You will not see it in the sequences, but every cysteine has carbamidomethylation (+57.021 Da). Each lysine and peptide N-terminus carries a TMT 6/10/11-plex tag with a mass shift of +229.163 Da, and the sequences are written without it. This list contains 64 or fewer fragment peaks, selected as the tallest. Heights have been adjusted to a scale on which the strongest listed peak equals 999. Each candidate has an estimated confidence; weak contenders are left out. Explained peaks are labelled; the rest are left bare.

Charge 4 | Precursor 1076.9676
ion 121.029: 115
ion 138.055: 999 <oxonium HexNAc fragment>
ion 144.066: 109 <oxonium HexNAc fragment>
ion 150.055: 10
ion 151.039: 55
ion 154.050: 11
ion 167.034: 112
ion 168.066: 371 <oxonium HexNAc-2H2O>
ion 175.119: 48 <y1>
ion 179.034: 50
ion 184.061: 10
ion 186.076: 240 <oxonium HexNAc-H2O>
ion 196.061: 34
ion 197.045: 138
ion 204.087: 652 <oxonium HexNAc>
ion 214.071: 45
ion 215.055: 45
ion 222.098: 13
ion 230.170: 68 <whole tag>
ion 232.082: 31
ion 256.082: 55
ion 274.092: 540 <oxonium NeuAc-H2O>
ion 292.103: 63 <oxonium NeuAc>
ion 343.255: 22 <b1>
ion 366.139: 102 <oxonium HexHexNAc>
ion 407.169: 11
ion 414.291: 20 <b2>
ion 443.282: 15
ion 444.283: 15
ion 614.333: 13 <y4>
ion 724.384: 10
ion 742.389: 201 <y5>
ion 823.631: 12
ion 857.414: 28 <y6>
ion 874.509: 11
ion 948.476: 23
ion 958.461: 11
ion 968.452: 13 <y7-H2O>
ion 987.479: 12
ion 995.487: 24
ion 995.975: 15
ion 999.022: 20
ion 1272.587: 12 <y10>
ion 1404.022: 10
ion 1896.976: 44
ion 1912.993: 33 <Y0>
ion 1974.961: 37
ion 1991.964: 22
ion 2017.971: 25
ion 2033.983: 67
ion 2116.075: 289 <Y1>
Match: LANLTQGEDQYYLR carrying about 2392 Da of N-glycan of unsettled composition [0.90]

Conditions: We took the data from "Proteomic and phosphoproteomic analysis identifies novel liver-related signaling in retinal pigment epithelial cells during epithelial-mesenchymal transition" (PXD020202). Source organism: Homo sapiens. Urea lysis, reduction/alkylation, trypsin digestion, TMT 10-plex labelling, high-pH reversed-phase fractionation (24 global, 12 Fe3+-IMAC phospho fractions), nano C18 LC on Q Exactive, data-dependent HCD top 12. Experimental condition: strain: hiPSC-derived retinal pigment epithelium (from IMR-90 fibroblast iPSCs); material: cells. Digestion enzyme: trypsin. Instrument: Q Exactive. Fragments with a clear isotope pattern were recalculated as singly charged ions.